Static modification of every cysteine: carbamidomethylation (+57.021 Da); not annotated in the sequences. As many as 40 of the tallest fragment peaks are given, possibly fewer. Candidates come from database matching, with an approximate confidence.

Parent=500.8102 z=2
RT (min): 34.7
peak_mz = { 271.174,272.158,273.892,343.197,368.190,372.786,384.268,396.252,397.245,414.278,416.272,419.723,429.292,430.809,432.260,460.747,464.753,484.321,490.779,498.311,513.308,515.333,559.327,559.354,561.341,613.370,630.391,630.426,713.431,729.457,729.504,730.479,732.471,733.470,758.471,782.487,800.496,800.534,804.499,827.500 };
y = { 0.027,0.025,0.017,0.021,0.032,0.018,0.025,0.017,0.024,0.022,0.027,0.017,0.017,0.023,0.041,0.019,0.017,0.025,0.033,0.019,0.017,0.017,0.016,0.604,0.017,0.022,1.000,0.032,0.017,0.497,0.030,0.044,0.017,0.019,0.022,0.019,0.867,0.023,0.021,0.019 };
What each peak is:
- 559.354: y5
- 630.391: y6
- 729.457: y7
- 800.496: y8
- 272.158: b3
- 271.174: y2-NH3
- 484.321: y4-H2O
- 613.370: y6-NH3
- 782.487: y8-H2O
- 343.197: internal-AGTI
Potential peptides:
1. SIAVAGTILR - 99%
PTMs: none
Calculated monoisotopic mass: 999.6077 Da
Error: -1.8 ppm
Bonds covered: 4 of 9
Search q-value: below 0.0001
Protein match: NADH-quinone oxidoreductase subunit F (nuoF, A0A0H3C9B9)
Protein positions: 217-226
Protein's organism: Caulobacter vibrioides
Specificity: one end was not made by the enzyme
Residues the ladder does not order: S1-I2, G6-R10

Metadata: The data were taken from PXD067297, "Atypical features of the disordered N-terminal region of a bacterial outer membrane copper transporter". In terms of species, the sample is from Caulobacter vibrioides NA1000. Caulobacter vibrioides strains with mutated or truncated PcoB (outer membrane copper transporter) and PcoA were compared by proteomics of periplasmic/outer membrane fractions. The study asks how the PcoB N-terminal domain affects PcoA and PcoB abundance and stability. Experimental condition: strain: NA1000; medium: PYE. Proteolysis was carried out with trypsin. For these measurements the instrument was timsTOF Pro.